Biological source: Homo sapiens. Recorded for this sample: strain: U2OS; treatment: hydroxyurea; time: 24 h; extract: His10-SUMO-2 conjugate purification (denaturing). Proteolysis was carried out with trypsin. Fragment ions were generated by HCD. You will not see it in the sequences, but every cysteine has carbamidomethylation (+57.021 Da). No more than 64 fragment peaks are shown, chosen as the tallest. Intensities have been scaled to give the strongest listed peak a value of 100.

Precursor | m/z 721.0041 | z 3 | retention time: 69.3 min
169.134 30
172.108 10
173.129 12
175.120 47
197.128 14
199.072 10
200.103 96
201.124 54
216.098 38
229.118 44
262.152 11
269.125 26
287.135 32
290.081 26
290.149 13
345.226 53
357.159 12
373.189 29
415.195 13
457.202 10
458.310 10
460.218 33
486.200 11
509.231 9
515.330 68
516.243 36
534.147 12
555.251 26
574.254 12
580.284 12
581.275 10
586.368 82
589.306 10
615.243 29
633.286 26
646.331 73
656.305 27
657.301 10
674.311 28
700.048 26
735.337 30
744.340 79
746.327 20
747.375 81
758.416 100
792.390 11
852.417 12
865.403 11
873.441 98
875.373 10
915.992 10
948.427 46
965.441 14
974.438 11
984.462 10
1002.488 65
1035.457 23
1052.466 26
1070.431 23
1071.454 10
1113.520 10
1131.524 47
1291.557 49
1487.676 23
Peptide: [Carbamyl]-GVSQTGTPVCEEDGDAGLGIR - probable
Elemental formula: C86H141N27O36S | Calculated monoisotopic mass: 2159.9753 Da | Mass error: +7.0 ppm | Backbone bonds with an ion: 15 of 20 | Protein: TP53-binding protein 1 (TP53BP1, Q12888) | Residues: 1366-1386 | Taxon: Homo sapiens | Neutral mass: 2159.990 Da
Annotation: PV-CO internal 169.134, a2 172.108, y1 175.120, PV internal 197.128, b2 200.103, SQ internal 216.098, b3-H2O 269.125, b3 287.135, CE internal 290.081, y3 345.226, PVC internal 357.159, b4 415.195, y4 458.310, PVCE internal 486.200, y5 515.330, b5 516.243, CEED internal 534.147, b6-H2O 555.251, y6 586.368, PVCEE internal 615.243, b7-H2O 656.305, b7 674.311, y14-H2O²⁺ 735.337, y14²⁺ 744.340, y8 758.416, b9-H2O 852.417, y9 873.441, y10 1002.488, y11-H2O 1113.520, y11 1131.524, y12 1291.557, y14 1487.676